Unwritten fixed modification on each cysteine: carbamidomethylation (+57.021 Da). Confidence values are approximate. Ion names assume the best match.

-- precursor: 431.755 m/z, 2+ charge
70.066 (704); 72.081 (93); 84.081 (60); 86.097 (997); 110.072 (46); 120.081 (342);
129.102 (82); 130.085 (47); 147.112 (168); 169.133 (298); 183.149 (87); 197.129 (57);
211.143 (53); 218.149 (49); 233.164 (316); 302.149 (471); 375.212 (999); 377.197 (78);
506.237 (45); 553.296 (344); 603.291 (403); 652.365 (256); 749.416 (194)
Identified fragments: [(147.11, "y1 +K"), (218.15, "y2 +A"), (553.30, "y5 +SFT"), (652.37, "y6 +V"), (749.42, "y7 +P"), (375.21, "y7++"), (211.14, "b2 +LP"), (129.10, "y1-H2O"), (130.09, "y1-NH3"), (183.15, "a2"), (169.13, "internal PV-CO"), (197.13, "internal PV"), (70.07, "imm P"), (72.08, "imm V"), (84.08, "imm K-NH3"), (86.10, "imm L/I"), (120.08, "imm F")]
First choice: LPVSFTAK
How sure: very strong
Bonds covered: 5 of 7 | Protein match: Glycosyl transferase (PP_1786, Q88LZ0) | Location: 596-603 | Organism: Pseudomonas putida | Precursor neutral mass: 861.495 Da

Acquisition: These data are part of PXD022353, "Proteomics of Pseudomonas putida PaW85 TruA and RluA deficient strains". Organism(s): Pseudomonas putida KT2440. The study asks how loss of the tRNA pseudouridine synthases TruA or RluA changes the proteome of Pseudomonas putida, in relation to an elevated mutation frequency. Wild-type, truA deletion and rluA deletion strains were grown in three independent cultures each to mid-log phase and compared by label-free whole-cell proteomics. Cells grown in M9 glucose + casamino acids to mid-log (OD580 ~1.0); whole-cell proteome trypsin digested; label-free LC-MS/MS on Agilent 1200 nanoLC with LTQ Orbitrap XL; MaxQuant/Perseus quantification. Peptides were produced with trypsin as the protease. Spectra from LTQ Orbitrap XL.